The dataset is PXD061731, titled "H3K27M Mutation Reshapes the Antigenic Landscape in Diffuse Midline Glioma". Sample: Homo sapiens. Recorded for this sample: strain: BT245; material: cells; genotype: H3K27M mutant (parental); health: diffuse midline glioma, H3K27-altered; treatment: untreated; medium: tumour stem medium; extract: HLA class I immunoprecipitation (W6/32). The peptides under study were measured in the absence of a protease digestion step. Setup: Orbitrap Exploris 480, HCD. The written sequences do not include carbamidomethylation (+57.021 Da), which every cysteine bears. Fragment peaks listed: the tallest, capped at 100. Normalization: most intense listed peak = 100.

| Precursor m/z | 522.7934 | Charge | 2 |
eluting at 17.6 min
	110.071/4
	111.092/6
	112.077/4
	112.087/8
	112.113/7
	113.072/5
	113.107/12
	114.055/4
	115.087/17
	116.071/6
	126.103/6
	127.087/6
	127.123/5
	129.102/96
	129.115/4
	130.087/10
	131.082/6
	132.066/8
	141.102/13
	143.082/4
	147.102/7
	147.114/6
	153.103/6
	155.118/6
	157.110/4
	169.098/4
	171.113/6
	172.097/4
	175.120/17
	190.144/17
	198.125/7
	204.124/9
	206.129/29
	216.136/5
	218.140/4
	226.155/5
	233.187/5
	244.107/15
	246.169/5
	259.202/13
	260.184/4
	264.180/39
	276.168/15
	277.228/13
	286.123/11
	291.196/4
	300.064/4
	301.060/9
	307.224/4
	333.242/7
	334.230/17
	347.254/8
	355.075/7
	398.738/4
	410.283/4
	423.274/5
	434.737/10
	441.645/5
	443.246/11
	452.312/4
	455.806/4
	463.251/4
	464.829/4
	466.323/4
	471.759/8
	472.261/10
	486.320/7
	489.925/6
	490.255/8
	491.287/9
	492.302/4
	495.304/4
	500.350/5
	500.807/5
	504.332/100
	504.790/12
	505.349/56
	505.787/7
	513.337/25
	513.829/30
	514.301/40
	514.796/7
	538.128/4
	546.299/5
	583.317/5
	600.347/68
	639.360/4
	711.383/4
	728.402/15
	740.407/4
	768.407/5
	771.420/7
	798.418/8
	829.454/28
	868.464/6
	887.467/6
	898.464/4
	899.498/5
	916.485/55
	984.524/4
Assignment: KSTQPLNTR, 99%
Modified residues: none
Monoisotopic mass: 1043.5724 Da
Bonds covered: 6 of 8
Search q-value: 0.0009
Protein match: Wings apart-like protein homolog (WAPL, Q7Z5K2)
Organism: Homo sapiens
Peak identities:
y1	175.120
y2	276.168
y5	600.347
y6	728.402
y7	829.454
y8	916.485
b2	216.136
y1-18	157.110
y5-17	583.317
y6-17	711.383
y8-18	898.464
b2-18	198.125
immonium R-17	112.087
immonium R	129.115